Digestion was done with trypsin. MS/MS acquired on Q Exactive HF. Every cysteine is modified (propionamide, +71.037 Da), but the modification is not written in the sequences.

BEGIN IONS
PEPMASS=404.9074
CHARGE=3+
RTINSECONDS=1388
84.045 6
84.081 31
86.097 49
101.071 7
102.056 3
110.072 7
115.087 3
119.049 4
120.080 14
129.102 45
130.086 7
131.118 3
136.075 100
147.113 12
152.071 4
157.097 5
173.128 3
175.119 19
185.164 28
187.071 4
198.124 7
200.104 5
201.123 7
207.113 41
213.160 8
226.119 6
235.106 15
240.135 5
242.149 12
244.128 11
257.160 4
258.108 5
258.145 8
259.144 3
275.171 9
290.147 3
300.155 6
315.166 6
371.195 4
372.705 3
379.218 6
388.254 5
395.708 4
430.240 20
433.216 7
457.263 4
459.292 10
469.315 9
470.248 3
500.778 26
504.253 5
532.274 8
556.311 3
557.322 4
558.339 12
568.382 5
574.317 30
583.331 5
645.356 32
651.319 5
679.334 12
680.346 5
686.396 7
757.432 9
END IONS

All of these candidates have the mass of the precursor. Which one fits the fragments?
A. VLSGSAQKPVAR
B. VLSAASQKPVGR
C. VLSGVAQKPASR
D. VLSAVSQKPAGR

C

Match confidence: 0.99
Fragment annotation:
imm. Q-NH3: 84.05
imm. K-NH3: 84.08
imm. L/I: 86.10
imm. Q: 101.07
y1: 175.12
a2: 185.16
y4-NH3^2+: 207.11
b2: 213.16
internal SGV-H2O: 226.12
internal LSG-H2O: 240.14
internal SGV: 244.13
internal LSG: 258.15
internal SGVA: 315.17
y7^2+: 379.22
y4: 430.24
y9^2+: 457.26
y10^2+: 500.78
y11^2+: 557.32
y5: 558.34
y6: 686.40
y7: 757.43
Another precursor seems to contribute: YADALQK, 2+, precursor 404.71. Ions: y1 147.11, b2 235.11, y2 275.17, y3 388.25, y4 459.29, y5 574.32, y6 645.36